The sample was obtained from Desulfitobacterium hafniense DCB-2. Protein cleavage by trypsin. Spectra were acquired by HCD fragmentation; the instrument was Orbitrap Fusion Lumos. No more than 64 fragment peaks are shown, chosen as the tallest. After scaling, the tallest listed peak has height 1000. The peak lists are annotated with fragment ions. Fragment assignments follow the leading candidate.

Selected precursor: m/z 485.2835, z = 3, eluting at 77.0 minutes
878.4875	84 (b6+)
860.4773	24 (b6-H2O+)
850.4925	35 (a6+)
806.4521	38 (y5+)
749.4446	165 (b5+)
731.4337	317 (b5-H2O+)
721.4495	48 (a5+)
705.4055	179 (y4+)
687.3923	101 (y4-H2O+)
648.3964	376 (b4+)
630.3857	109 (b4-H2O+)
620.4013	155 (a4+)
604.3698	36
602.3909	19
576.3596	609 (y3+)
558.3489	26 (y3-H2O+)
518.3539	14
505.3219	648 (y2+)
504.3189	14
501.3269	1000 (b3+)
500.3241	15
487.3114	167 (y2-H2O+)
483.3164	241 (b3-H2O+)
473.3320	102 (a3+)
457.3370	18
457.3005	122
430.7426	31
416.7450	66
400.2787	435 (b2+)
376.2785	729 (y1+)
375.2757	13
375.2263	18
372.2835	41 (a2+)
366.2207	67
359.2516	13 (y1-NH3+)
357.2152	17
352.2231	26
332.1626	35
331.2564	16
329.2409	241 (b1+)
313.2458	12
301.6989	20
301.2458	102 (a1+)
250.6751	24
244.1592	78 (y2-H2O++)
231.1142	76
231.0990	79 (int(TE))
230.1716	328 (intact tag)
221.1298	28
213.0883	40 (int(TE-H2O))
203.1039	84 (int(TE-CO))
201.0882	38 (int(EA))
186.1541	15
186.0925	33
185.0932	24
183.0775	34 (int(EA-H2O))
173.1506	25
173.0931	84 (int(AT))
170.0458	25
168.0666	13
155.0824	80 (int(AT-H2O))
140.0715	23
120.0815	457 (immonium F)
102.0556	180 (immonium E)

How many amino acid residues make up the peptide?
Residue count: 9.

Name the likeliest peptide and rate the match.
{"(+229.16)-VATFTEAEK(+229.16)": "99%"}

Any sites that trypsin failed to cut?
The peptide contains none.